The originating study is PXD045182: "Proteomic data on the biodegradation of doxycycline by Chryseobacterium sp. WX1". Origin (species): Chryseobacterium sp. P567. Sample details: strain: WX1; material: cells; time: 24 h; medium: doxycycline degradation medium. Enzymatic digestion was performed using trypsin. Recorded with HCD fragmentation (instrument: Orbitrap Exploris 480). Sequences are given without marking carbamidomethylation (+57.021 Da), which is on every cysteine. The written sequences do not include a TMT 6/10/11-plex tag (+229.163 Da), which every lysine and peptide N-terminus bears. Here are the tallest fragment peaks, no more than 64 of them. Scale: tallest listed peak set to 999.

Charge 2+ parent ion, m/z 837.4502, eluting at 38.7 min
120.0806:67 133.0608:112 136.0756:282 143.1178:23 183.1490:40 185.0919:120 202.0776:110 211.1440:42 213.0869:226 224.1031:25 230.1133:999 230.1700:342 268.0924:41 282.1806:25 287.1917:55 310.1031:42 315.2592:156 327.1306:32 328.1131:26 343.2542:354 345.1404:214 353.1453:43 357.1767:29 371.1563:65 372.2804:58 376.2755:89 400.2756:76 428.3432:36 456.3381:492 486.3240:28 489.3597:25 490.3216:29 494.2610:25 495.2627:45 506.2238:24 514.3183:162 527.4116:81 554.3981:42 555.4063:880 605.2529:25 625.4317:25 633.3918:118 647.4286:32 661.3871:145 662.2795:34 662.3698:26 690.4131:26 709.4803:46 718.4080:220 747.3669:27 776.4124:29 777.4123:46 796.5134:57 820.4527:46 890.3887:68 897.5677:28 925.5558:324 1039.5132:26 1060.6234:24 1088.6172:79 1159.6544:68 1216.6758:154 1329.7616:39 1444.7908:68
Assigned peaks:
  133.0608 y1
  136.0756 imm. Y
  213.0869 y2-NH3
  230.1133 y2
  230.1700 intact tag
  315.2592 a1
  327.1306 y3-H2O
  328.1131 y3-NH3
  343.2542 b1
  345.1404 y3
  357.1767 AGID internal
  371.1563 PGSE internal
  428.3432 a2
  456.3381 b2
  527.4116 a3
  555.4063 b3
  605.2529 PGSEYA internal
  709.4803 b5
  796.5134 b6
  925.5558 b7
  1060.6234 a8
  1088.6172 b8
  1159.6544 b9
  1216.6758 b10
  1329.7616 b11
  1444.7908 b12
Sequences that fit:
1) LLVPGSEYAGIDPN, probability 80%
2) ILVPGSEYAGIDPN, probability 15%